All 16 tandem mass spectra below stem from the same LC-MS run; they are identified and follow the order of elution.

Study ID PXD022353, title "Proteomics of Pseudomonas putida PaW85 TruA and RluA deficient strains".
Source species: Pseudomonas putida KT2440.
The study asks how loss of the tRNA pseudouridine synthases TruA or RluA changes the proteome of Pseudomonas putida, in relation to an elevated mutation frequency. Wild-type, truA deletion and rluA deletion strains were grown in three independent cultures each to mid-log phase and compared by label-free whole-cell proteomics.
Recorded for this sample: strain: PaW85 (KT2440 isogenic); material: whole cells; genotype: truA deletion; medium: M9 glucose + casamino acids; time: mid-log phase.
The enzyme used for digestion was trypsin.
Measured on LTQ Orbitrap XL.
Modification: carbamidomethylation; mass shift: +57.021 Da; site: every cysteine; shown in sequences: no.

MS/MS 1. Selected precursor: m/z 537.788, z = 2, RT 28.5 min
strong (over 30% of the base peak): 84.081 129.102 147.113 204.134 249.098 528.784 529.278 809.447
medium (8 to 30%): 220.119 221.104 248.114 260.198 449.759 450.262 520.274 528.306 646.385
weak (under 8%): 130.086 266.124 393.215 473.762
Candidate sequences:
#1 QHYGGSLKGK (99%)
Fragment ions:
- prec-NH3 2+, 529.28
- prec-H2O 2+, 528.78
- b2-NH3, 249.10
- y1-H2O, 129.10
- y8, 809.45
- y2, 204.13
- y1, 147.11
- Imm-K-NH3, 84.08
- b2-H2O, 248.11
- y7, 646.39
- y1-NH3, 130.09
- y9 2+, 473.76
- b2, 266.12

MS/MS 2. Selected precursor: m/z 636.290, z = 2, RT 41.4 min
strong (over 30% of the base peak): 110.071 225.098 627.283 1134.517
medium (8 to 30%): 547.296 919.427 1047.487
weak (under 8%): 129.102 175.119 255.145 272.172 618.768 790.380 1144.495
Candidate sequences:
#1 HSQEQDFQPR (99%)
Fragment ions:
- Imm-H, 110.07
- prec-H2O 2+, 627.28
- b2, 225.10
- y9, 1134.52
- y8, 1047.49
- y4, 547.30
- y7, 919.43
- y2, 272.17
- y6, 790.38
- y2-NH3, 255.15
- y1, 175.12

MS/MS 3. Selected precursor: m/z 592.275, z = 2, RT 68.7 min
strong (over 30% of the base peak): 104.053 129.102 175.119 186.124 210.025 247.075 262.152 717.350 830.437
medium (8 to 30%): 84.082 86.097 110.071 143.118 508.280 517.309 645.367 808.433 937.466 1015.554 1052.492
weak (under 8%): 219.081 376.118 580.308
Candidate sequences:
#1 MDEYQQTIR (99%)
Fragment ions:
- Imm-M, 104.05
- b2, 247.08
- y1, 175.12
- y5, 645.37
- y6, 808.43
- y8, 1052.49
- y7, 937.47
- y4, 517.31
- Imm-L/I, 86.10
- b3, 376.12
- a2, 219.08

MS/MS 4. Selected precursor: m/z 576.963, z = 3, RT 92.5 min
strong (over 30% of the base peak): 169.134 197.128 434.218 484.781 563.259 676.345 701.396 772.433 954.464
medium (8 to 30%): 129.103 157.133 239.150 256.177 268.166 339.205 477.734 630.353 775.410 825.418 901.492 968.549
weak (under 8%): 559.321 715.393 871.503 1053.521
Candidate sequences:
#1 VRPGTAQDEVLEVCR (90%)
Fragment ions:
- y5, 676.35
- y4, 563.26
- b9, 954.46
- y3, 434.22
- b2, 256.18
- b2-NH3, 239.15
- y6, 775.41
- b8, 825.42
- b9 2+, 477.73
- b10, 1053.52

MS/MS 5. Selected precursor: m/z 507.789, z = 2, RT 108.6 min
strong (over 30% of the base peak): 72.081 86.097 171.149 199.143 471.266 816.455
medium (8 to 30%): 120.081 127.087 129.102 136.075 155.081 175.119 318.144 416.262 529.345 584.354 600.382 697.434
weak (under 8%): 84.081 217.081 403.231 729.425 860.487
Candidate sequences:
#1 GPYLLPQAR (99%)
Fragment ions:
- Imm-L/I, 86.10
- y4, 471.27
- b2, 155.08
- Imm-Y, 136.08
- a2, 127.09
- y5, 584.35
- y6, 697.43
- b3, 318.14
- y1, 175.12
Likely interfering peptide: VVSEALGALR (2+, m/z 507.80): b2 199.14, y4 416.26, y5 529.35, y6 600.38, y7 729.43, y8 816.46

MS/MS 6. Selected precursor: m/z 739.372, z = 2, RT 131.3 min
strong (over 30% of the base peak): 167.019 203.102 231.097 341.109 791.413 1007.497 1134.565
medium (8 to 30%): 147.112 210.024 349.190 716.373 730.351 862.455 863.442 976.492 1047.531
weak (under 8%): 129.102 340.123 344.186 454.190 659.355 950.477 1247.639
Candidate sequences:
#1 TELSANAPTMIAMK (99%)
Fragment ions:
- b2, 231.10
- y7, 791.41
- a2, 203.10
- y11, 1134.57
- y9, 976.49
- y8, 862.46
- y10, 1047.53
- y3, 349.19
- y1, 147.11
- y12, 1247.64
- y1-H2O, 129.10
Likely interfering peptide: QGGDLGSFGPGQMVK (2+, m/z 739.36): y6 659.36, y7 716.37, y8 863.44, y9 950.48, y10 1007.50

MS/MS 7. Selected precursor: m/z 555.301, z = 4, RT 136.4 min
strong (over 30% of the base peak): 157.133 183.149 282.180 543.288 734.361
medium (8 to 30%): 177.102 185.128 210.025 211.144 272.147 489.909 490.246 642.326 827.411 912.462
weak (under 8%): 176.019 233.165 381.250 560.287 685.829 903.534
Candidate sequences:
#1 ALPLAVSVPSHCALMKPAAER (90%)
Fragment ions:
- y13 2+, 734.36
- internal LP-CO, 183.15
- y5, 543.29
- a2, 157.13
- b3, 282.18
- internal LP, 211.14
- y5 2+, 272.15
- y15 2+, 827.41
- y13 3+ 13C, 490.25
- b2, 185.13
- y13 3+, 489.91
- y17 2+, 912.46
- internal PLAV, 381.25
- y12 2+, 685.83

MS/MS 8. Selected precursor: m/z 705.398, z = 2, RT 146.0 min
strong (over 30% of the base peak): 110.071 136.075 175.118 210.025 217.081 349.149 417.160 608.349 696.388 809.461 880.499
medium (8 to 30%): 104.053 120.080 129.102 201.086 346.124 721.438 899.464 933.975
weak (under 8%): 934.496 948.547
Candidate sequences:
#1 QGYLNLLPVQHK (90%)
Fragment ions:
- Imm-Y, 136.08
- y5, 608.35
- Imm-H, 110.07
- prec-H2O 2+, 696.39
- b3, 349.15
- y1-H2O, 129.10
- y6, 721.44
- y8, 948.55

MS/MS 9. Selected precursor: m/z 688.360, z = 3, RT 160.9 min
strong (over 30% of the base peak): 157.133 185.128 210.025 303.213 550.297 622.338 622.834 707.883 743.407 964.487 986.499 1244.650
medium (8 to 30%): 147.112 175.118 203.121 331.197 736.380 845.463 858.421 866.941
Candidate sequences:
#1 YRAFPTIDLPDRTWPSK (90%)
Fragment ions:
- b8, 964.49
- y9 2+, 550.30
- y8, 986.50
- y3, 331.20
- b14 2+, 866.94
- y1, 147.11
- b6, 736.38
- b14-NH3 2+, 858.42

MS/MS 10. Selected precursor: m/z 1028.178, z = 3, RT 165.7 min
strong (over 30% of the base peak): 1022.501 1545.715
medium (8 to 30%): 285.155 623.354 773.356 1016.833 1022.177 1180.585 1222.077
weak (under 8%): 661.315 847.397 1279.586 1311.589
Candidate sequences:
#1 QGVLKNPHSFINTTPHMSFVWGDDNIK (90%)
Fragment ions:
- prec-NH3 3+, 1022.50
- y13, 1545.72
- y13 2+, 773.36
- y21 2+, 1222.08
- y10, 1180.59
- b3, 285.16
- prec-H2O 3+, 1022.18
- b6-NH3, 623.35
- y7, 847.40
- y6, 661.32
- y11, 1311.59

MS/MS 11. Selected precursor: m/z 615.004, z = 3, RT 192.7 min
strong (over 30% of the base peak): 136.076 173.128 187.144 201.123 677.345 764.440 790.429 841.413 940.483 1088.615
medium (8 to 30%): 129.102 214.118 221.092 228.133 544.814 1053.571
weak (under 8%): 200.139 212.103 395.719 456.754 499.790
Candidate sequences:
#1 YGVGHLVDVLLGKDTEK (90%)
Fragment ions:
- y6, 677.35
- y7, 790.43
- Imm-Y, 136.08
- b9, 940.48
- b8, 841.41
- internal GVG, 214.12
- y1-H2O, 129.10
- b10, 1053.57
- b2, 221.09
- y7 2+, 395.72

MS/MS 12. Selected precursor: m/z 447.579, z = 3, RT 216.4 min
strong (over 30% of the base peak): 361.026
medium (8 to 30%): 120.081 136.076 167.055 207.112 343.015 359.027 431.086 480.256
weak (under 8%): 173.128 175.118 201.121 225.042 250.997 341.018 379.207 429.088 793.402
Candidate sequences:
#1 AYTVIEAITGFR (90%)
Fragment ions:
- y4, 480.26
- Imm-F, 120.08
- Imm-Y, 136.08
- a2, 207.11
- y3, 379.21
- y1, 175.12

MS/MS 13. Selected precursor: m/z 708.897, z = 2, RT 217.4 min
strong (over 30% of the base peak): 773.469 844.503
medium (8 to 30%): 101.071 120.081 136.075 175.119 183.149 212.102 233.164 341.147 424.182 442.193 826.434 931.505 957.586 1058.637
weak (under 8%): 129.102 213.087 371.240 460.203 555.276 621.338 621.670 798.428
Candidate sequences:
#1 ETQTIAGMIIALR (90%)
Fragment ions:
- y8, 844.50
- y7, 773.47
- b4-H2O, 442.19
- y10, 1058.64
- y9, 957.59
- Imm-Q, 101.07
- y1, 175.12
- b3-H2O, 341.15
- b4, 460.20
- b2-H2O, 213.09
- b5-H2O, 555.28

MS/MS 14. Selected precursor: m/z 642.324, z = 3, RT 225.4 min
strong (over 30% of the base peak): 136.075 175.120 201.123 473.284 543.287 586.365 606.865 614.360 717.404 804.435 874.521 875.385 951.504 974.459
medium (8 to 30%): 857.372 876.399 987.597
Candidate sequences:
#1 HSYVTGTEVFSMLANLR (90%)
Fragment ions:
- b8, 875.39
- y7, 804.44
- y4, 473.28
- y8, 951.50
- y5, 586.37
- b9, 974.46
- internal VT, 201.12
- Imm-Y, 136.08
- y6, 717.40
- y1, 175.12
- b8-H2O, 857.37

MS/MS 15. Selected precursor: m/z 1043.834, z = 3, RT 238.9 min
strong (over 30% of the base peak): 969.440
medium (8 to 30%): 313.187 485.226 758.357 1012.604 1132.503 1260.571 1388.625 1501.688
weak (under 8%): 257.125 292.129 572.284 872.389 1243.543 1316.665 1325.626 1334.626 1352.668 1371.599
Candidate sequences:
#1 QALYVDAAQTYQYLIQQYPGNEYAYR (90%)
Fragment ions:
- y8, 969.44
- y9, 1132.50
- y11, 1388.63
- y10, 1260.57
- y12, 1501.69
- y8 2+, 485.23
- b3, 313.19
- b12-H2O, 1334.63
- y7, 872.39
- y4, 572.28
- internal QQ, 257.13
- b12, 1352.67
- internal YQ, 292.13
- y10-NH3, 1243.54
- y11-NH3, 1371.60

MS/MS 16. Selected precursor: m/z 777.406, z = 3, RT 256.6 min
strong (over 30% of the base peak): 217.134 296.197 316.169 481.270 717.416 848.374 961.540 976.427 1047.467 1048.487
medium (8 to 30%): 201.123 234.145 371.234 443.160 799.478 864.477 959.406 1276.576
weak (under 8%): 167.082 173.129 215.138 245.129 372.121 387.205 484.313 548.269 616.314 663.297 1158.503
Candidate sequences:
#1 ISLVALAMIAATQAQANDQADSK (90%)
Fragment ions:
- y10, 1047.47
- y8, 848.37
- b3-H2O, 296.20
- y9, 976.43
- internal LAM, 316.17
- y12, 1276.58
- b8, 799.48
- b2, 201.12
- y2, 234.15
- y9-NH3, 959.41
- b5, 484.31
- internal ALAM, 387.21
- y5, 548.27
- y11-NH3, 1158.50
- y6, 663.30
- a2, 173.13